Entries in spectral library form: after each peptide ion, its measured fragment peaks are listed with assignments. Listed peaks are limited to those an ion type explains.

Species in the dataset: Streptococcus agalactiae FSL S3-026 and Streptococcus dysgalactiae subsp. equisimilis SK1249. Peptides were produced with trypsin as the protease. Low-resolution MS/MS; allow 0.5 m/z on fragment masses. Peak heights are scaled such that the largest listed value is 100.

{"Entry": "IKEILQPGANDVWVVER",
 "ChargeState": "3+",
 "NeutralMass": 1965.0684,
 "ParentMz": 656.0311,
 "msms": [[344.86, 9, "y5^2+"], [403.20, 15, "y3"], [475.92, 6, "b9^2+"], [484.35, 8, "b4"], [502.30, 24, "y4"], [503.37, 9, "y4 isotope"], [590.57, 14, "b11^2+"], [597.44, 15, "b5"], [598.40, 5, "b5 isotope"], [621.54, 100, "y11^2+"], [639.77, 60, "b12^2+"], [685.55, 22, "y12^2+"], [688.43, 71, "y5"], [689.40, 28, "y5 isotope"], [725.44, 44, "b6"], [726.46, 17, "b6 isotope"], [733.10, 22, "b13^2+ or y13-H2O^2+"], [742.11, 9, "y13^2+"], [782.54, 17, "b14^2+"], [787.50, 10, "y6"], [788.58, 6, "y6 isotope"], [832.20, 6, "b15^2+"], [902.42, 6, "y7"]]}
Certainty: almost certain, 99%